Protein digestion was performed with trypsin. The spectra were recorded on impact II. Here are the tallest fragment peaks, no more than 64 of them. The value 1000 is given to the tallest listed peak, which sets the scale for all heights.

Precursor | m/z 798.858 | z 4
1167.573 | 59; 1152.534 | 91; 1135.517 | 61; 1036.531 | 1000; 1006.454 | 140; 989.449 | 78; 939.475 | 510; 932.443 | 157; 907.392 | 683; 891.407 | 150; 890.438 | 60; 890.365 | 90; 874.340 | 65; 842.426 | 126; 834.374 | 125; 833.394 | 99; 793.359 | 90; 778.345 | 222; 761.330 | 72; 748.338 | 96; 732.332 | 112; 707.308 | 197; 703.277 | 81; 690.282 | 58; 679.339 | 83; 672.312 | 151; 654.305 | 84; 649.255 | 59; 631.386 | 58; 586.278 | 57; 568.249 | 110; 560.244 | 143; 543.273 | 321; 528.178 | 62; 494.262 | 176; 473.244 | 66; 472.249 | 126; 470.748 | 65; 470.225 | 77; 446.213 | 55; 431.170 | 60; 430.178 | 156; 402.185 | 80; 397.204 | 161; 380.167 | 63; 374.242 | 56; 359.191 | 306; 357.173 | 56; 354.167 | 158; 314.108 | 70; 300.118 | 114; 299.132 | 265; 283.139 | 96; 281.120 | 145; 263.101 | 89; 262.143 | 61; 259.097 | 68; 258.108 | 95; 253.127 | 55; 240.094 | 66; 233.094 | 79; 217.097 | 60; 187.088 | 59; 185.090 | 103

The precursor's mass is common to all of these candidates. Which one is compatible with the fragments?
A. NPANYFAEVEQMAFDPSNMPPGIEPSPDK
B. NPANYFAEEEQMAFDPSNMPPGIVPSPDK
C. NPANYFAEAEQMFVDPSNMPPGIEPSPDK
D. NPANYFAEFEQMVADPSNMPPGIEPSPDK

Answer: A (NPANYFAEVEQMAFDPSNMPPGIEPSPDK). Matching b and y ions: 15 for A, 8 for B, 13 for C and 13 for D.

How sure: firm, 99%
Identified fragments: y10 at 1036.531; b8 at 907.392; y9 at 939.475; y5 at 543.273; y3 at 359.191; PSN internal at 299.132; b7 at 778.345; b6 at 707.308; PPGIE internal at 494.262; PGIE internal at 397.204; y6 at 672.312; y17-NH3²⁺ at 891.407; b5 at 560.244; b9 at 1006.454; y8 at 842.426; DPS internal at 300.118; PS internal at 185.090; b3 at 283.139; EQ internal at 258.108; b8-NH3 at 890.365; FD internal at 263.101; y6-H2O at 654.305; b9-NH3 at 989.449; b7-NH3 at 761.330; y2 at 262.143; b10 at 1135.517; y11 at 1167.573; b6-NH3 at 690.282; VEQ internal at 357.173
Looks chimeric with: LAASEAATAISHQAIQILGGMGYVTEMPAER/4 at m/z 797.40, with y4 at 472.249; y6 at 732.332; y8 at 932.443; y10 at 1152.534